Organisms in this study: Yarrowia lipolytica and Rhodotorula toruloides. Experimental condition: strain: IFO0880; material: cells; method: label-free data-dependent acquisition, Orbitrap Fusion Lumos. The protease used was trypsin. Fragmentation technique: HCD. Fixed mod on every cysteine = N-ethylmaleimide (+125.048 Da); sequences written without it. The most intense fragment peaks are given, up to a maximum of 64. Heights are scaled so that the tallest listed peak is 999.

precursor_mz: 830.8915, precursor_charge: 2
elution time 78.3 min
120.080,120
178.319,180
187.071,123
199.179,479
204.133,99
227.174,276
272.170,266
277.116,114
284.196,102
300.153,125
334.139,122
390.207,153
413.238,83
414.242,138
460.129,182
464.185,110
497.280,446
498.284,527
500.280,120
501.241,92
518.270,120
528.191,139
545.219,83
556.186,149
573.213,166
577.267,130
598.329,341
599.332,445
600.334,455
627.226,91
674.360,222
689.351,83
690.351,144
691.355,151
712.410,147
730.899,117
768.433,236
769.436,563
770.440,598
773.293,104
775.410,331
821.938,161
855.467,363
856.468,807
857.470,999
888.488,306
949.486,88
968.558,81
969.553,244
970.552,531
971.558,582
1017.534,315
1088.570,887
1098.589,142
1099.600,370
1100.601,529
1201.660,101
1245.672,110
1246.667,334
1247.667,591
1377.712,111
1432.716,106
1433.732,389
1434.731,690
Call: N[Deamidated]DDNIAELTGVQWGK
Chance of being right: 0.50
Not ruled out: NDDN[Deamidated]IAELTGVQWGK, probability 0.45
The doubt is over which residue is modified.
Ions assigned under the best match: y2 at 204.133 | y3 at 390.207 | b4 at 460.129 | y4-NH3 at 501.241 | y4 at 518.270 | a5 at 545.219 | b5-NH3 at 556.186 | b5 at 573.213 | b6-NH3 at 627.226 | y6 at 674.360 | b7 at 773.293 | y7 at 775.410 | y8 at 888.488 | y9 at 1017.534 | y10 at 1088.570 | y11 at 1201.660